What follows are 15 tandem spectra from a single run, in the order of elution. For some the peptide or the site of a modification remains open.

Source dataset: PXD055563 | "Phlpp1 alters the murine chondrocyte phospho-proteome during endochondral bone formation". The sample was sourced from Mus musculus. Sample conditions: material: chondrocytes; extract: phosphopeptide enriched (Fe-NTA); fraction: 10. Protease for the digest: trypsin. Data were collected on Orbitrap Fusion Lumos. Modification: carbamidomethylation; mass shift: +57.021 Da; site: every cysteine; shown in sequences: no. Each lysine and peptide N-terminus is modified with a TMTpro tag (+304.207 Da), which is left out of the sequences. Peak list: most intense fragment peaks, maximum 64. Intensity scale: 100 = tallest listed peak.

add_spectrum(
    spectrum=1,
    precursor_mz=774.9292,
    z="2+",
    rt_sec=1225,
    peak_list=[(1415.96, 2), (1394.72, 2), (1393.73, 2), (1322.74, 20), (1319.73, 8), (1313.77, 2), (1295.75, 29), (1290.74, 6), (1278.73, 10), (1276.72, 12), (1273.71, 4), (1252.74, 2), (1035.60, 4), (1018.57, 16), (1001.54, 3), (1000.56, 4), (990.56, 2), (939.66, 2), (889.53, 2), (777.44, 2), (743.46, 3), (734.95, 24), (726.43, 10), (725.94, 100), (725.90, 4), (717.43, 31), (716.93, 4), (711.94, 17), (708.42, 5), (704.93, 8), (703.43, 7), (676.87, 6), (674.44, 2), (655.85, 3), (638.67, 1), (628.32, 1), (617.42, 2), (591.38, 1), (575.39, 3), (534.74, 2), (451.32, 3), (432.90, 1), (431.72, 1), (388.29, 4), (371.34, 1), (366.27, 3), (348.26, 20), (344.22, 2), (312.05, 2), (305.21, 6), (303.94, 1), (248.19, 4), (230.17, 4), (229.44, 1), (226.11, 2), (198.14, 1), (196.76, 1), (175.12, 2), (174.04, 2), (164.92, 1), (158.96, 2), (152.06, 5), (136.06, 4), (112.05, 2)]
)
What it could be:
* RRGS[Phospho]QEK | highly likely
Source protein: Bcl-2-associated transcription factor 1 (Bclaf1, Q8K019)
Location: 158-164
Interpreted peaks:
725.94  p-H3PO4^2+
305.21  whole tag
708.42  y3
1000.56  b6-H3PO4
451.32  y1
743.46  b4-H3PO4
617.42  b2
990.56  y6-H3PO4
674.44  b3
777.44  y4-H3PO4

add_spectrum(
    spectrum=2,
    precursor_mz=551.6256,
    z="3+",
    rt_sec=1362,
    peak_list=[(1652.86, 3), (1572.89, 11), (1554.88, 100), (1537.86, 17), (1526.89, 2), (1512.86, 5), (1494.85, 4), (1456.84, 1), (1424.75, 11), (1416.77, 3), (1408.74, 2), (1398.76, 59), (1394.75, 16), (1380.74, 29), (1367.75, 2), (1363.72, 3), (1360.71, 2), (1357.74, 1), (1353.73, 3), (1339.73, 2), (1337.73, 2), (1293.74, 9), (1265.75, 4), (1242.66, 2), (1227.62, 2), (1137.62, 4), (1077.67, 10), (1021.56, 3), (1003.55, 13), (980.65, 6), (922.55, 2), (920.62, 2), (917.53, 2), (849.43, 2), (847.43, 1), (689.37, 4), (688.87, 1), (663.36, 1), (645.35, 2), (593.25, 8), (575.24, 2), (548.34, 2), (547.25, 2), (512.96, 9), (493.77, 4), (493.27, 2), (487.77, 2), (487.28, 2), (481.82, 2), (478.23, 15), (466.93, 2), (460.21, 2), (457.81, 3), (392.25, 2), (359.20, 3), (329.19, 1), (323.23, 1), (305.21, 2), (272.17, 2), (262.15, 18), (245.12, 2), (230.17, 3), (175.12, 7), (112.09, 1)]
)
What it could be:
* KS[Phospho]RDSESR | almost certain
Source protein: Scaffold attachment factor B1 (Safb, D3YXK2)
Location: 635-642
Interpreted peaks:
262.15  y2
478.23  y4
1077.67  b4-H3PO4
1293.74  b6-H3PO4
593.25  y5
175.12  y1
1652.86  p
481.82  b3-H3PO4^2+
305.21  whole tag
460.21  y4-H2O
575.24  y5-H2O
245.12  y2-NH3
112.09  immonium R-NH3

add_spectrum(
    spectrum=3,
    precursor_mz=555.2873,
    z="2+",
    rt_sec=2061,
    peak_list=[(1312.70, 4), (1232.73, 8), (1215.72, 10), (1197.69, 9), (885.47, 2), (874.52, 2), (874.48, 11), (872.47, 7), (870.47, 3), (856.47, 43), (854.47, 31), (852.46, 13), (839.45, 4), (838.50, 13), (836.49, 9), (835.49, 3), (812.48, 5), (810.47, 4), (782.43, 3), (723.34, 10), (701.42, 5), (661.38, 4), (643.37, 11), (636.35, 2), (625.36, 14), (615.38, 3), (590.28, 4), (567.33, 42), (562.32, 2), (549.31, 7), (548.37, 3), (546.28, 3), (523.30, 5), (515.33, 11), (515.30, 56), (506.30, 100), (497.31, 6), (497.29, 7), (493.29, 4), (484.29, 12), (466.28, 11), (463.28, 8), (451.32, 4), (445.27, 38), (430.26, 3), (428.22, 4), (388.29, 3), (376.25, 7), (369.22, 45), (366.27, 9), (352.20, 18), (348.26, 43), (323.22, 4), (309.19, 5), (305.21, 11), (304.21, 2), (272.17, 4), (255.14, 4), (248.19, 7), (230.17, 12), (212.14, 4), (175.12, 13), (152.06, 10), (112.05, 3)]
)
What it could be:
* AS[Phospho]PTPPR | almost certain
Interpreted peaks:
506.30  p-H3PO4^2+
369.22  y3
348.26  a1
567.33  y5
445.27  b2-H3PO4
352.20  y3-NH3
175.12  y1
643.37  b4-H3PO4
305.21  whole tag
723.34  b4-H2O
376.25  b1
549.31  y5-H2O
255.14  y2-NH3
272.17  y2
546.28  p-H2O^2+
636.35  y6-H3PO4

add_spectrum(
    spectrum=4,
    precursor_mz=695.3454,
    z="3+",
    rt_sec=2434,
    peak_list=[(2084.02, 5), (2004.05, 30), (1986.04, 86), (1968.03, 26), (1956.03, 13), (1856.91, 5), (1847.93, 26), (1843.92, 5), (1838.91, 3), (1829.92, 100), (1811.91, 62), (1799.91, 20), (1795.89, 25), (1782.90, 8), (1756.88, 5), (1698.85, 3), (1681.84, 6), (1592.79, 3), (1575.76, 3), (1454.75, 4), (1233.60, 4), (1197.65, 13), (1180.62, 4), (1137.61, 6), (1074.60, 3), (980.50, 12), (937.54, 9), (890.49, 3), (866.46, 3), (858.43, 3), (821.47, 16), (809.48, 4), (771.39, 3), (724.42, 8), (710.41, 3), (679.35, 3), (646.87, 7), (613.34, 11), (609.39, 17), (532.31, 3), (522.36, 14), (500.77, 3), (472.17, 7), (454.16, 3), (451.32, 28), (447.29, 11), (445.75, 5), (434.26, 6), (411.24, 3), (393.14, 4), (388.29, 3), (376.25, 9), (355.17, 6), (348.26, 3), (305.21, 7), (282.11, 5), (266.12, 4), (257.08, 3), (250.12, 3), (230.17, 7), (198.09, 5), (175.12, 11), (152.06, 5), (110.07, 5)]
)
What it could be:
* AS[Phospho]SQESINNRPNNLR | more likely than not
* ASS[Phospho]QESINNRPNNLR | less likely
Positional isomers that this scan does not fully resolve.
Source protein: Potassium channel subfamily K member 10 (Kcnk10, Q8BUW1)
Location: 407-421
Interpreted peaks (top candidate):
1197.65  y10
980.50  y8-NH3
613.34  y5
175.12  y1
376.25  b1
305.21  whole tag
2084.02  p
1454.75  y12
1180.62  y10-NH3
771.39  y13^2+
1698.85  b13-H3PO4
348.26  a1
866.46  y7-NH3
532.31  b3-H3PO4

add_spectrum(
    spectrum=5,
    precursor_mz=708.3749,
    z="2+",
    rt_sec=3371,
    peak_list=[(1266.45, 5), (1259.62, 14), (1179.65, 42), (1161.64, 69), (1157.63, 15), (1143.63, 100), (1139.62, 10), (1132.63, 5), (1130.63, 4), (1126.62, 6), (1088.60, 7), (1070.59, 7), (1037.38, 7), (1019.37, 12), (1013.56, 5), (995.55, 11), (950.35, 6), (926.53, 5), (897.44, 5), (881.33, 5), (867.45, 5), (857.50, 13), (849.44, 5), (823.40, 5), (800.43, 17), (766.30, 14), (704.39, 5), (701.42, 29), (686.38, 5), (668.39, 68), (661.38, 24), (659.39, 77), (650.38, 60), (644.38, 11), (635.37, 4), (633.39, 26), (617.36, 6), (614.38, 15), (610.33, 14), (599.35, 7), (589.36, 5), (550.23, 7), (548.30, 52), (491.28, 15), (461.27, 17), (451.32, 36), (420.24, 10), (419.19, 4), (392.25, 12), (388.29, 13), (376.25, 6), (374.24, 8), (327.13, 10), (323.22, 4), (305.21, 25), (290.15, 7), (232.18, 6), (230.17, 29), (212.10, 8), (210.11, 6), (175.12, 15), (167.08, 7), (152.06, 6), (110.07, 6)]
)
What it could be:
* SS[Phospho]GVSYK | almost certain
Source protein: Cation-independent mannose-6-phosphate receptor (Igf2r, Q07113)
Location: 2336-2342
Interpreted peaks:
659.39  p-H3PO4^2+
451.32  y1
701.42  y3
305.21  whole tag
461.27  b2-H3PO4
614.38  y2
857.50  y5
392.25  b1
617.36  b4-H3PO4
926.53  y6-H3PO4
704.39  b5-H3PO4
867.45  b6-H3PO4

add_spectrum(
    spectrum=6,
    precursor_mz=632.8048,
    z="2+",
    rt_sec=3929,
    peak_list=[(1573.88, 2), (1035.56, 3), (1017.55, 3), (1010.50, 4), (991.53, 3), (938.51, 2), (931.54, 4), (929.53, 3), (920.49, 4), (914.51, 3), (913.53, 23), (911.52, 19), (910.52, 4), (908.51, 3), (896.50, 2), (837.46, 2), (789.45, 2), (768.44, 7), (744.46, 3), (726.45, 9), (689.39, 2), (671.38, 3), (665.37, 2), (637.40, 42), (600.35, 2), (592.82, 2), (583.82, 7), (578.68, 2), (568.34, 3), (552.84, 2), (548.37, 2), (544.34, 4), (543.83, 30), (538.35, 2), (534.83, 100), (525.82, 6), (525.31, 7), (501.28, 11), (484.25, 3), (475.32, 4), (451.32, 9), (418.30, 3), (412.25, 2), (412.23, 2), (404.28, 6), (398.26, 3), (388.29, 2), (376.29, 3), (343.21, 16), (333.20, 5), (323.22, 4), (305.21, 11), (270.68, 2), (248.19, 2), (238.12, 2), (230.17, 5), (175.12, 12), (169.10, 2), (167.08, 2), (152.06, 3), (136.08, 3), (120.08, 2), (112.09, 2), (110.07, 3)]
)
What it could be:
* VAS[Phospho]LS[Phospho]PAR | highly likely
Source protein: Synaptopodin (Synpo, Q8CC35)
Location: 761-768
Interpreted peaks:
343.21  y3
175.12  y1
305.21  whole tag
583.82  p-H3PO4^2+
525.31  y5-H3PO4
404.28  b1
544.34  b3-H3PO4
475.32  b2
376.29  a1
412.23  y4-H3PO4
112.09  immonium R-NH3

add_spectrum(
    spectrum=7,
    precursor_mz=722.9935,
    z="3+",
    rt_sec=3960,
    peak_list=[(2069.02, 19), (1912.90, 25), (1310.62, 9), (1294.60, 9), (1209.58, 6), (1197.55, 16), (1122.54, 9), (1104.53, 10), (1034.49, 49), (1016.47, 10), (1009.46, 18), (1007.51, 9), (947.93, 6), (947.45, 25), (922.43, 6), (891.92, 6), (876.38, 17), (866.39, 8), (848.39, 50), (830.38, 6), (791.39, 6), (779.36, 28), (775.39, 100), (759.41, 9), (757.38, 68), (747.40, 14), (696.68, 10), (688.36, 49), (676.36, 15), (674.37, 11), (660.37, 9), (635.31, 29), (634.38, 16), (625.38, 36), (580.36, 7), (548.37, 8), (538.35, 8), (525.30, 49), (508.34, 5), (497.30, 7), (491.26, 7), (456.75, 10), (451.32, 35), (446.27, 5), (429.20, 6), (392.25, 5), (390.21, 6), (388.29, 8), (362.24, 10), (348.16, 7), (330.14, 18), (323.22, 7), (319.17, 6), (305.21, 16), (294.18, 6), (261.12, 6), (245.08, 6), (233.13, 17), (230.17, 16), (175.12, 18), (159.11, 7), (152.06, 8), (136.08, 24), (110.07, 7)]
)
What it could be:
* GYYSPYSVS[Phospho]GSGSTAGSR | highly likely
Source protein: Plectin (Plec, Q9QXS1)
Location: 4617-4634
Interpreted peaks:
775.39  b4
757.38  b4-H2O
848.39  y10-H3PO4
1034.49  y12-H3PO4
525.30  b2
688.36  b3
635.31  y7
779.36  y9
947.45  y11-H3PO4
136.08  immonium Y
330.14  internal YSP-H2O
175.12  y1
233.13  internal PY-CO
1197.55  y13-H3PO4
305.21  whole tag
747.40  a4
1104.53  b7-H2O
362.24  b1
660.37  a3
1294.60  y14-H3PO4
1122.54  b7
348.16  internal YSP
491.26  y5
497.30  a2
319.17  y3
390.21  y4
261.12  internal PY

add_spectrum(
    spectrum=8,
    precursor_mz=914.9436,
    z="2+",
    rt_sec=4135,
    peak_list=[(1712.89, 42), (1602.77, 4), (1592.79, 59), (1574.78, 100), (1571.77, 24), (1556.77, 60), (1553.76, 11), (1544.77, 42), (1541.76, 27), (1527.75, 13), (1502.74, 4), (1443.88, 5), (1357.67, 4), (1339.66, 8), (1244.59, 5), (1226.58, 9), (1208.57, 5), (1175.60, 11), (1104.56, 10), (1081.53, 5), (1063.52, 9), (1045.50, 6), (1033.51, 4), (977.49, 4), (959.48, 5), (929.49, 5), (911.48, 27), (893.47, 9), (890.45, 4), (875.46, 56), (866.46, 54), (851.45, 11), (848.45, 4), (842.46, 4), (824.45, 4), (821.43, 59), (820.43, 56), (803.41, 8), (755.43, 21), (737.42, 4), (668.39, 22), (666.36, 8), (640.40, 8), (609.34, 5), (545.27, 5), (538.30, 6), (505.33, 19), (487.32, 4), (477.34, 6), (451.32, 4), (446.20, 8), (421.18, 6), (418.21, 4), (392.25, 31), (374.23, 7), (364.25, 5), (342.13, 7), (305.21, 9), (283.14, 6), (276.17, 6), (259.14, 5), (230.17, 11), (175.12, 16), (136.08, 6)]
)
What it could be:
* SLYSSS[Phospho]PGGAYVTR | almost certain
Source protein: Vimentin (Vim, P20152)
Location: 51-64
Interpreted peaks:
820.43  y8
392.25  b1
911.48  b6-H3PO4
668.39  b3
755.43  b4
505.33  b2
175.12  y1
1226.58  y12-H3PO4
305.21  whole tag
1063.52  y11-H3PO4
803.41  y8-NH3
666.36  y6
446.20  internal PGGAY
1339.66  y13-H3PO4
640.40  a3
477.34  a2
276.17  y2
283.14  internal PGGA
136.08  immonium Y
538.30  y4
259.14  y2-NH3
364.25  a1
545.27  internal PGGAYV
609.34  y5
842.46  b5
824.45  b5-H2O
487.32  b2-H2O
737.42  b4-H2O

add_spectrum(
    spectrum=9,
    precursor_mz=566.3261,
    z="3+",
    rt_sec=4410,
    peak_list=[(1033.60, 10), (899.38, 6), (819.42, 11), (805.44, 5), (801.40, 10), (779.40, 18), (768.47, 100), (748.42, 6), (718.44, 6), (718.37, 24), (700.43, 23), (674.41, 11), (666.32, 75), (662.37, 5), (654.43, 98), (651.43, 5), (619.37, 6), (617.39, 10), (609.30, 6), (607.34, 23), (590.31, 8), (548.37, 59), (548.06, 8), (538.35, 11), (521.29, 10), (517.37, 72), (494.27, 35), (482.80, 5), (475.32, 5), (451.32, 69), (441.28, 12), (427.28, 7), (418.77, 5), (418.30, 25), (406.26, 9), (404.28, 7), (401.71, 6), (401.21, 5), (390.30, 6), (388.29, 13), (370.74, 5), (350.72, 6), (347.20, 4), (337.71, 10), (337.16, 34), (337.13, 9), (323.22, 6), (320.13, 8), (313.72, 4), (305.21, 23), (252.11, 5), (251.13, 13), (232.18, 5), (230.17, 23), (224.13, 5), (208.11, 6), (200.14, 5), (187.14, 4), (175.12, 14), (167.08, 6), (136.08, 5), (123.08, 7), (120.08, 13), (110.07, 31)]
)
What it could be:
* LVHNLTS[Phospho]PK | more likely than not
* LVHNLT[Phospho]SPK | less likely
Positional isomers that this scan does not fully resolve.
Source protein: Intermembrane lipid transfer protein VPS13B (Vps13b, Q80TY5)
Location: 3019-3027
Interpreted peaks (top candidate):
768.47  b4
654.43  b3
517.37  b2
451.32  y1
548.37  y2
110.07  immonium H
418.30  b1
305.21  whole tag
441.28  b5^2+
617.39  y3-H3PO4
390.30  a1
718.44  y4-H3PO4
252.11  internal HN
482.80  b6-H2O^2+

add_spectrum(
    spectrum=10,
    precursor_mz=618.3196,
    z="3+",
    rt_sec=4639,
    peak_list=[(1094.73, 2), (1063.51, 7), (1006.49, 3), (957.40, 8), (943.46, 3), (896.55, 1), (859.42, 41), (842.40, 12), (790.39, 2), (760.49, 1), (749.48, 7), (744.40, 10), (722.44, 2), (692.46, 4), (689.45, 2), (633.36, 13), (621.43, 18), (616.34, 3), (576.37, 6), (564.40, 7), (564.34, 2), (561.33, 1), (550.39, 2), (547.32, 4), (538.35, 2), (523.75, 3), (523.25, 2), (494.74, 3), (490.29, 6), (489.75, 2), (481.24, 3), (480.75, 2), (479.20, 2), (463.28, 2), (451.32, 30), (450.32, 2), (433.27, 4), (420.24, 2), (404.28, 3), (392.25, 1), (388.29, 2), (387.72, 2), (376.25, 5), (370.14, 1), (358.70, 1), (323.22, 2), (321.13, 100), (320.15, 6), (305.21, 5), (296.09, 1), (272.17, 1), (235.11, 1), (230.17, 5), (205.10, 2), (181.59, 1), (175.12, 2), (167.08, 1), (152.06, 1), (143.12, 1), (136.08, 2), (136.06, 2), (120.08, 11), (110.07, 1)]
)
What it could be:
* AGGGS[Phospho]QDFGAGLK | almost certain
Source protein: Suppressor of tumorigenicity 14 protein homolog (St14, P56677)
Location: 9-21
Interpreted peaks:
859.42  b7-H3PO4
451.32  y1
621.43  y3
120.08  immonium F
744.40  b6-H3PO4
957.40  b7
749.48  y5
564.40  y2
1063.51  b9-H3PO4
490.29  b3
305.21  whole tag
376.25  b1
433.27  b2
547.32  b4
692.46  y4
1006.49  b8-H3PO4
616.34  b5-H3PO4
205.10  internal FG
896.55  y6

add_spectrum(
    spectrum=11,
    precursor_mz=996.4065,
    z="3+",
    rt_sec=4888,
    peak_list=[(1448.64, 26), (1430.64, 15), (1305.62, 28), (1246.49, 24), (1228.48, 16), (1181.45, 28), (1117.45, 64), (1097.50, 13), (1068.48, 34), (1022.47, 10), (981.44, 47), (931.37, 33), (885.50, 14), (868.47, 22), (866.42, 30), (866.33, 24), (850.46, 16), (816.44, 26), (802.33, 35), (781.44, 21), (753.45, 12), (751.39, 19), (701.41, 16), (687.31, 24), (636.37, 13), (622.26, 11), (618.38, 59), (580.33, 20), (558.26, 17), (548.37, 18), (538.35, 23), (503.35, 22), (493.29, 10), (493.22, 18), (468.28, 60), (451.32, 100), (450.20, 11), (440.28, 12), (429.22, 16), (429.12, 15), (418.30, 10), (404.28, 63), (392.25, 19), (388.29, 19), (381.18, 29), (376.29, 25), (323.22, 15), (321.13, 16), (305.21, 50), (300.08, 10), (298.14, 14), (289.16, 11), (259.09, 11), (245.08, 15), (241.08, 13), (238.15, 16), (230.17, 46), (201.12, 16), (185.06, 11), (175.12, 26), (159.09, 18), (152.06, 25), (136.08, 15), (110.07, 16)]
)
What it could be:
* STSGNDDSTS[Phospho]LDLEWEDEEGM[Oxidation]NR | about even
* STSGNDDST[Phospho]SLDLEWEDEEGM[Oxidation]NR | less likely
Positional isomers that this scan does not fully resolve.
Source protein: AP1AR (Ap1ar, E9PYF7)
Location: 193-215
Interpreted peaks (top candidate):
1117.45  y9-CH4SO
305.21  whole tag
981.44  b7
802.33  y7-CH4SO
1068.48  b8
931.37  y8-CH4SO
866.42  b6
1181.45  y9
175.12  y1
1246.49  y10-CH4SO
866.33  y7
687.31  y6-CH4SO
580.33  b3
392.25  b1
751.39  b5
159.09  immonium W
493.22  y4
558.26  y5-CH4SO
429.22  y4-CH4SO
289.16  y2
622.26  y5
493.29  b2

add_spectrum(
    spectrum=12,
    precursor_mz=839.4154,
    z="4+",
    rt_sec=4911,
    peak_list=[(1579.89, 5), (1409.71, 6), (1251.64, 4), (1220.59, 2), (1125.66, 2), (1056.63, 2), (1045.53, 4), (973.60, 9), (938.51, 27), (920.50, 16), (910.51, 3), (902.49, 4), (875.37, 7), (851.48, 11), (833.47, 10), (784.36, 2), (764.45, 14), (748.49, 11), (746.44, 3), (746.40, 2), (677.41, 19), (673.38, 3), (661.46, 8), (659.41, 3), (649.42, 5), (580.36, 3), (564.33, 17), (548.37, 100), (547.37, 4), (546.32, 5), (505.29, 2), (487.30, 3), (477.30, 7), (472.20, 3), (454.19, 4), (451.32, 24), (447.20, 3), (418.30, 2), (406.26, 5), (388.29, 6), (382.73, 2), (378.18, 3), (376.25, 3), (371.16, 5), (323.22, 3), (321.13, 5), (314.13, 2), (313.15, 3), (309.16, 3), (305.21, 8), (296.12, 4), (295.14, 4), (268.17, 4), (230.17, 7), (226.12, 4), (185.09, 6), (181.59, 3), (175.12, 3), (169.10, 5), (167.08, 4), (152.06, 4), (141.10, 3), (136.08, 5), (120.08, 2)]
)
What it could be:
* TASISSSPSEGTPAVGSYGCT[Phospho]PQSLPK | more likely than not
* TASISSSPSEGTPAVGS[Phospho]YGCTPQSLPK | less likely
Positional isomers that this scan does not fully resolve.
Source protein: La-related protein 1 (Larp1, Q6ZQ58)
Location: 822-848
Interpreted peaks (top candidate):
548.37  y2
938.51  b7
451.32  y1
677.41  b4
564.33  b3
920.50  b7-H2O
764.45  b5
851.48  b6
748.49  y4
833.47  b6-H2O
973.60  y6
305.21  whole tag
661.46  y3
477.30  b2
1409.71  b12
185.09  internal SP
546.32  b3-H2O
406.26  b1
169.10  internal PA
649.42  a4
136.08  immonium Y
371.16  internal PSEG
296.12  internal PSE-H2O
226.12  internal PQ
295.14  internal PQS-H2O
1251.64  b10
167.08  internal SP-H2O
268.17  internal PAV
141.10  internal PA-CO
910.51  a7
746.44  b5-H2O
313.15  internal PQS
659.41  b4-H2O
487.30  y6^2+
472.20  internal PSEGT
314.13  internal PSE
1056.63  y7-H3PO4

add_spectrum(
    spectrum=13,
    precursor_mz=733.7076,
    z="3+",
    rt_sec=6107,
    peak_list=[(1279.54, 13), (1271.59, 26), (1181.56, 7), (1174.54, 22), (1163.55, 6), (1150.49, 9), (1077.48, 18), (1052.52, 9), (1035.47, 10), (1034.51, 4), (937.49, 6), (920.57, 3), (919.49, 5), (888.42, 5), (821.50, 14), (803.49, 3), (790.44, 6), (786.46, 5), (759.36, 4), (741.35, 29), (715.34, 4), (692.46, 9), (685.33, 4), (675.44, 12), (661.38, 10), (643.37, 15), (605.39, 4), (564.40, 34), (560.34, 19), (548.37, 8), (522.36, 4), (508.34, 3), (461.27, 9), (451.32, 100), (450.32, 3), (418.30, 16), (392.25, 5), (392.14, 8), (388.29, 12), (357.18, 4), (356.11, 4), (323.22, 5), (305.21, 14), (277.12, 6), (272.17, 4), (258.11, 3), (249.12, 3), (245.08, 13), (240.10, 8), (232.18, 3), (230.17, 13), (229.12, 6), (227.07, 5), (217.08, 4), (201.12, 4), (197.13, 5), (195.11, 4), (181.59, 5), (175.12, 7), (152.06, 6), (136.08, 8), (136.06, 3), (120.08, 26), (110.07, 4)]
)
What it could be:
* SS[Phospho]VTFEDEVEQIK | almost certain
Source protein: G-protein coupled receptor 161 (Gpr161, B2RPY5)
Location: 445-457
Interpreted peaks:
451.32  y1
564.40  y2
741.35  b4-H2O
120.08  immonium F
560.34  b3-H3PO4
821.50  y4
305.21  whole tag
1279.54  b8
245.08  internal ED
675.44  y3-NH3
661.38  b4-H3PO4
1035.47  b6
1052.52  b7-H3PO4
692.46  y3
461.27  b2-H3PO4
1150.49  b7
240.10  internal EQ-H2O
392.14  internal FED
1181.56  b8-H3PO4
229.12  internal EV
937.49  b6-H3PO4
277.12  internal FE
888.42  b5-H2O
392.25  b1
227.07  internal ED-H2O
201.12  internal VT
759.36  b4
357.18  internal VEQ
217.08  internal ED-CO
249.12  internal TF
803.49  y4-H2O
920.57  y5
258.11  internal EQ

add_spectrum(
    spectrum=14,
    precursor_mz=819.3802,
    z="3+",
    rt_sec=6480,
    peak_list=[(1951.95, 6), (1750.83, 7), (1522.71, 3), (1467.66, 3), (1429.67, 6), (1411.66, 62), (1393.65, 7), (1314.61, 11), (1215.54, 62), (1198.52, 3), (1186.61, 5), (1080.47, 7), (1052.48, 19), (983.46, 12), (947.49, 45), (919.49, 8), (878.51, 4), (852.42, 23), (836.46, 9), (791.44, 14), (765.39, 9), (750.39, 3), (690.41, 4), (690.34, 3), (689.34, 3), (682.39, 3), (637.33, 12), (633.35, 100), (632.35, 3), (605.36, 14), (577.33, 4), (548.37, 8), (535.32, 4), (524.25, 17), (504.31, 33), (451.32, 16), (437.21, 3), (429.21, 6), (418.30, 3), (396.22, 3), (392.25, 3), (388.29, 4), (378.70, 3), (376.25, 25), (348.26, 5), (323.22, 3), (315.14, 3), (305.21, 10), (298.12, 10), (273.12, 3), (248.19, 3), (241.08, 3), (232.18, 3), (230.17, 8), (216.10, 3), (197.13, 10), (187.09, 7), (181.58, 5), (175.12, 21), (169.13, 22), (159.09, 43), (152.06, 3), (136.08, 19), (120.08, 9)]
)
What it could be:
* AQEWQPVYS[Phospho]MSQLSFDR | almost certain
Source protein: Tyrosine-protein kinase JAK1 (Jak1, P52332)
Location: 560-576
Interpreted peaks:
633.35  b3
1215.54  y10-H3PO4
1411.66  y12-H3PO4
947.49  b5
159.09  immonium W
504.31  b2
376.25  b1
852.42  y7
169.13  internal PV-CO
175.12  y1
136.08  immonium Y
1052.48  y9-H3PO4
524.25  y4
605.36  a3
983.46  y8
637.33  y5
1314.61  y11-H3PO4
197.13  internal PV
305.21  whole tag
120.08  immonium F
765.39  y6
919.49  a5
348.26  a1
315.14  internal WQ
216.10  internal SQ
437.21  y3
273.12  y2-NH3

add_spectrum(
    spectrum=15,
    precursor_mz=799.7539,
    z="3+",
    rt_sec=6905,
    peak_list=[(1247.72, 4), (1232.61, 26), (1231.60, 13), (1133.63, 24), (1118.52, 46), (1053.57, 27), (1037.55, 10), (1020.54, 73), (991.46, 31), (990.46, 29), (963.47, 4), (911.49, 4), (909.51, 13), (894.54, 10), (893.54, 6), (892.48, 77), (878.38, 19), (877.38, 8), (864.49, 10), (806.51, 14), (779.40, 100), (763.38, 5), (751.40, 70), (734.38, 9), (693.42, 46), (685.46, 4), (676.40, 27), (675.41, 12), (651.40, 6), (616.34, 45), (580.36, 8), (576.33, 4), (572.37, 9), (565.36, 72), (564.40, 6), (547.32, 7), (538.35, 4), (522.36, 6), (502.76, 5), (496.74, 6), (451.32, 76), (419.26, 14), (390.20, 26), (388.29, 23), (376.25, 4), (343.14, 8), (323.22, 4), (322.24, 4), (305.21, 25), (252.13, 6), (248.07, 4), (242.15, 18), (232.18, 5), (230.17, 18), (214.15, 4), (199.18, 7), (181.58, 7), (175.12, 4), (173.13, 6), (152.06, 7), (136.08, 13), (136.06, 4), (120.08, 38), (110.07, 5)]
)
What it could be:
* NQS[Phospho]YLQLLCSLQNK | almost certain
Source protein: Outer kinetochore KNL1 complex subunit ZWINT (Zwint, Q9CQU5)
Location: 214-227
Interpreted peaks:
779.40  b4-H3PO4
892.48  b5-H3PO4
451.32  y1
1020.54  b6-H3PO4
565.36  y2
1118.52  b6
693.42  y3
616.34  b3-H3PO4
991.46  b5 isotope
990.46  b5
1053.57  y6
676.40  y3-NH3
305.21  whole tag
1133.63  b7-H3PO4
242.15  internal LQ
806.51  y4
419.26  b1
1231.60  b7
136.08  immonium Y
675.41  y3-H2O
877.38  b4
547.32  b2
893.54  y5
248.07  internal CS
214.15  internal LQ-CO